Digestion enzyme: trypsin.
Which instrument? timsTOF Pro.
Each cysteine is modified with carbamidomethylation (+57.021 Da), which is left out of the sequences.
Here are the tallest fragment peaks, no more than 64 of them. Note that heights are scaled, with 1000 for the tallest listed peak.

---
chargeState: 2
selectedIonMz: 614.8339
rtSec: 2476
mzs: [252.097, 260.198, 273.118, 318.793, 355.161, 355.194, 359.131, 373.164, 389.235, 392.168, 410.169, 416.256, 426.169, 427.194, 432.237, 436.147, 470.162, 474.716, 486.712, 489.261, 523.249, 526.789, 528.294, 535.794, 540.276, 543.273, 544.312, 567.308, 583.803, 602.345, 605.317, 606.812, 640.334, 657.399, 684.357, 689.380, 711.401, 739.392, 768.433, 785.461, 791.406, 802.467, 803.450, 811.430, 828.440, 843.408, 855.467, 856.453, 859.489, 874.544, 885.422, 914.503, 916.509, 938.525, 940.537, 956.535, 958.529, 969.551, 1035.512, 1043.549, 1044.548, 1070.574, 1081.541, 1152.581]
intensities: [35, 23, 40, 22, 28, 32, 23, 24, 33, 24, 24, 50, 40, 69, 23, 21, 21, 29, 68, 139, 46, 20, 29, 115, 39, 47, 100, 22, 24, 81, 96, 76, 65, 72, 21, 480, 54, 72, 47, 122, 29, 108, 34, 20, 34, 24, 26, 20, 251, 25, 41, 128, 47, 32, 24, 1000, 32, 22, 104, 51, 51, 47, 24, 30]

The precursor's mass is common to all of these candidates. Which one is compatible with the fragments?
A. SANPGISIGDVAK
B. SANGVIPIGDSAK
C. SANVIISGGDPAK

Answer: A
Ion matches (b and y): 12 for A, 4 for B and 4 for C.

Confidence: 90%
Matched peaks: y10 at 956.535 | y7 at 689.380 | y9 at 859.489 | y5 at 489.261 | y11(2+) at 535.794 | y8 at 802.467 | y6 at 602.345 | b5 at 427.194 | y11 at 1070.574 | b6-17 at 523.249 | b3 at 273.118 | b6 at 540.276 | y10-18 at 938.525 | internal-PGIS at 355.194 | b5-17 at 410.169 | y4 at 432.237 | y11-18(2+) at 526.789